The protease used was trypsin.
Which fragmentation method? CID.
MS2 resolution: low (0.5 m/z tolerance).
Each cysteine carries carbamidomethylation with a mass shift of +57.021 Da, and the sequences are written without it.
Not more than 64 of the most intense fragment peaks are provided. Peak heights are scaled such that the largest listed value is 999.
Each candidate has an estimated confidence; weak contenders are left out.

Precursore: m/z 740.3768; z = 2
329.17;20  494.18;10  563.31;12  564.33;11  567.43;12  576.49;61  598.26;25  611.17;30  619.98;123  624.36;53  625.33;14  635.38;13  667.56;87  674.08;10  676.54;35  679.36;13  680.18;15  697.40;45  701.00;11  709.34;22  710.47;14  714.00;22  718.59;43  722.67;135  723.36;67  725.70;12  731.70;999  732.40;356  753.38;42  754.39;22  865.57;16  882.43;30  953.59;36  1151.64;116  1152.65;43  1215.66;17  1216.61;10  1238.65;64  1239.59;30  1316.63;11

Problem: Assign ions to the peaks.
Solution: p-H2O++ 731.70 | y11++ 619.98 | y10 1151.64 | b12++ or y12-H2O++ 667.56 | y11 1238.65 | y10++ 576.49 | y5 624.36 | y10 isotope 1152.65 | y6 753.38 | y8 953.59 | y12++ 676.54 | y7 882.43 | y11 isotope 1239.59 | b6 598.26 | b7-H2O 709.34 | y6 isotope 754.39 | b3 329.17 | y5 isotope 625.33 | b12-NH3 1316.63

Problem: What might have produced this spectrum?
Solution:
* QLSPTAEERYGTK, probability 99%

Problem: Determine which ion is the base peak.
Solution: The peak at m/z 731.70 is the ion p-H2O++, which here means the whole peptide after loss of water.